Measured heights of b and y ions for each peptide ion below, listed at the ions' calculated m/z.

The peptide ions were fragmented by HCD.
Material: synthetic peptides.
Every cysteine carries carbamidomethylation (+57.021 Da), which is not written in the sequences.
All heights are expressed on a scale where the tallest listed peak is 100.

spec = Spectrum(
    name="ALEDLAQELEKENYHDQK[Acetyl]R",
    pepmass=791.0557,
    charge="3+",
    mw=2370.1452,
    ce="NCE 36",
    moz=[175.119, 185.128, 314.171, 345.224, 363.188, 429.198, 473.283, 566.263, 588.310, 630.310, 694.831, 725.369, 751.373, 815.895, 879.924, 888.432, 915.442, 971.984, 1002.475, 1029.498, 1094.019, 1131.518, 1259.613, 1388.655, 1501.739],
    ab=[45, 100, 20, 10, 16, 56, 84, 8, 57, 39, 20, 66, 31, 28, 9, 38, 37, 9, 65, 18, 9, 62, 59, 35, 20],
    ann=["y1", "b2", "b3", "y2", "y5^2+", "b4", "y3", "y8^2+", "y4", "y9^2+", "y10^2+", "y5", "y11^2+", "y12^2+", "y13^2+", "y6", "y14^2+", "y15^2+", "y7", "y16^2+", "y17^2+", "y8", "y9", "y10", "y11"]
)

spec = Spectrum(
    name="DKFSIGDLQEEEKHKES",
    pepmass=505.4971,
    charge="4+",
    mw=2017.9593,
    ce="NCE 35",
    moz=[106.050, 244.129, 363.187, 379.196, 382.185, 391.198, 419.542, 478.230, 500.246, 508.238, 572.267, 591.314, 628.341, 628.810, 648.335, 686.323, 714.834, 757.384, 763.362, 771.376, 886.427, 1015.469],
    ab=[39, 20, 31, 7, 9, 34, 10, 100, 39, 30, 44, 17, 36, 51, 10, 29, 84, 10, 36, 10, 8, 12],
    ann=["y1", "b2", "y3", "y6^2+", "b7^2+", "b3", "y10^3+", "b4", "y4", "y8^2+", "y9^2+", "b5", "y5", "y10^2+", "b6", "y11^2+", "y12^2+", "y6", "b7", "y13^2+", "y7", "y8"]
)

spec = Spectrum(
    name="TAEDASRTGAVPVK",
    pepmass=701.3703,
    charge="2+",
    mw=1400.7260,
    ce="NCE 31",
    moz=[147.113, 173.092, 246.181, 302.135, 343.234, 417.162, 442.302, 445.204, 480.723, 493.293, 530.257, 550.807, 578.783, 615.328, 650.846, 671.409, 731.332, 827.510, 889.401, 914.542, 960.438, 985.579, 1059.506, 1100.606, 1229.648, 1255.628],
    ab=[29, 8, 5, 2, 87, 2, 4, 2, 7, 10, 5, 5, 8, 8, 4, 2, 2, 1, 2, 3, 20, 3, 100, 4, 4, 15],
    ann=["y1", "b2", "y2", "b3", "y3", "b4", "y4", "b9^2+", "b10^2+", "y10^2+", "b11^2+", "y11^2+", "b12^2+", "y12^2+", "y13^2+", "y7", "b7", "y8", "b9", "y9", "b10", "y10", "b11", "y11", "y12", "b13"]
)

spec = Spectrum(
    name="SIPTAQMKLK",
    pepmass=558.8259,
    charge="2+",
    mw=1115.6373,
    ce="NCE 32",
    moz=[147.113, 201.123, 260.197, 388.292, 410.241, 458.768, 519.332, 647.391, 718.428, 819.476, 916.528],
    ab=[7, 10, 4, 2, 3, 100, 4, 4, 19, 18, 44],
    ann=["y1", "b2", "y2", "y3", "y7^2+", "y8^2+", "y4", "y5", "y6", "y7", "y8"]
)

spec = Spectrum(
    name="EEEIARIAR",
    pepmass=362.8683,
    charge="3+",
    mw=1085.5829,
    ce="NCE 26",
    moz=[175.119, 246.156, 258.174, 259.092, 293.693, 350.235, 359.240, 414.756, 479.277],
    ab=[7, 5, 13, 1, 100, 65, 8, 93, 14],
    ann=["y1", "y2", "y4^2+", "b2", "y5^2+", "y6^2+", "y3", "y7^2+", "y8^2+"]
)

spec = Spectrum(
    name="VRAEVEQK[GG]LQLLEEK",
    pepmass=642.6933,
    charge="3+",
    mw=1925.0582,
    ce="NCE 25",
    moz=[147.113, 276.155, 405.198, 436.758, 456.257, 518.282, 527.786, 555.325, 557.827, 584.328, 621.856, 631.366, 648.357, 684.367, 704.899, 759.425, 761.441, 812.426, 825.962, 872.509, 890.484, 1054.564, 1114.647],
    ab=[22, 32, 34, 8, 17, 40, 69, 36, 22, 36, 21, 58, 27, 66, 34, 94, 34, 61, 35, 100, 20, 10, 20],
    ann=["y1", "y2", "y3", "y7^2+", "b4", "y4", "b8^2+", "b5", "y8^2+", "b9^2+", "y9^2+", "y5", "b10^2+", "b6", "b11^2+", "y6", "b12^2+", "b7", "b13^2+", "y7", "b14^2+", "b8", "y8"]
)

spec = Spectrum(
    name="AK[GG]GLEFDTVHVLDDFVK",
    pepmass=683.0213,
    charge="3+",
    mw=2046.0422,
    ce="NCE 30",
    moz=[147.113, 246.181, 314.182, 371.204, 393.250, 484.288, 486.761, 508.277, 586.819, 606.804, 613.330, 623.304, 644.333, 656.338, 717.867, 736.388, 782.388, 827.907, 835.456, 838.930, 867.441, 875.426, 901.441, 972.515, 976.473, 1071.583, 1075.542, 1172.631, 1287.658],
    ab=[27, 10, 23, 5, 12, 5, 23, 15, 8, 6, 4, 6, 9, 4, 21, 28, 25, 9, 27, 9, 100, 4, 6, 34, 5, 7, 6, 4, 3],
    ann=["y1", "y2", "b2", "b3", "y3", "b4", "y8^2+", "y4", "y10^2+", "b10^2+", "b5", "y5", "y11^2+", "b11^2+", "y12^2+", "y6", "y13^2+", "b14^2+", "y7", "y14^2+", "y15^2+", "b7", "b15^2+", "y8", "b8", "y9", "b9", "y10", "y11"]
)

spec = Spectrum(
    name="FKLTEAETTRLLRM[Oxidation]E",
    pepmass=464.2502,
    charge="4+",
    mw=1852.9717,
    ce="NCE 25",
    moz=[148.060, 276.171, 310.176, 345.695, 345.859, 389.255, 410.216, 412.552, 417.237, 451.197, 467.761, 490.302, 518.284, 569.642, 582.806, 618.324, 619.345, 682.846, 690.382, 733.369],
    ab=[17, 7, 12, 10, 2, 3, 3, 5, 3, 3, 14, 7, 100, 13, 87, 73, 28, 9, 10, 4],
    ann=["y1", "b2", "b5^2+", "b6^2+", "y8^3+", "b3", "b7^2+", "y10^3+", "y6^2+", "y3", "y7^2+", "b4", "y8^2+", "y14^3+", "y9^2+", "y10^2+", "b5", "y11^2+", "b6", "y12^2+"]
)